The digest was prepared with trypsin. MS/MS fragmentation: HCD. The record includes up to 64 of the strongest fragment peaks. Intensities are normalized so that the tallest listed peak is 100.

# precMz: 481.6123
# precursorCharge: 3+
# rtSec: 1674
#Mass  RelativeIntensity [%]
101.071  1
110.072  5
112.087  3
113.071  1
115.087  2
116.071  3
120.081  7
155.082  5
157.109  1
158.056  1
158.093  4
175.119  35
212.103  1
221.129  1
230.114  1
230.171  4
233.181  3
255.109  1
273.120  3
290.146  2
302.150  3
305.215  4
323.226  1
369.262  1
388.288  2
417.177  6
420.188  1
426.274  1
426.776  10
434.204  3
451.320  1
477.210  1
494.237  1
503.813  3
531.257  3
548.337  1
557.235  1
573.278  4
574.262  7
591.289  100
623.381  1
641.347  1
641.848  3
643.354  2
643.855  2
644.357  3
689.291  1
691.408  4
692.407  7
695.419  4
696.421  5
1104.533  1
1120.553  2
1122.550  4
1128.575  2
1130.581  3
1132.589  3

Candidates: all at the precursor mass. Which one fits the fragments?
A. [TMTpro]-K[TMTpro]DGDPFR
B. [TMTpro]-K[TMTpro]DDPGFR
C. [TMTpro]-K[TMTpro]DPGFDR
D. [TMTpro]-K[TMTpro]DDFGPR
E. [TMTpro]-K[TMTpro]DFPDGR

C ([TMTpro]-K[TMTpro]DPGFDR). Matched b and y ions stand at 4 for A, 4 for B, 7 for C, 4 for D and 4 for E.

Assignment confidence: 99%
What each peak is: imm R-NH3 112.087 | imm F 120.081 | int PG 155.082 | y1-H2O+ 157.109 | y1-NH3+ 158.093 | y1+ 175.119 | y2-NH3+ 273.120 | y2+ 290.146 | int PGF 302.150 | cleaved tag 305.215 | b1++ 369.262 | int DPGF 417.177 | y3-NH3+ 420.188 | b2++ 426.776 | y4-NH3+ 477.210 | y4+ 494.237 | b4++ 503.813 | y5-H2O+ 573.278 | y5-NH3+ 574.262 | y5+ 591.289 | y6-NH3+ 689.291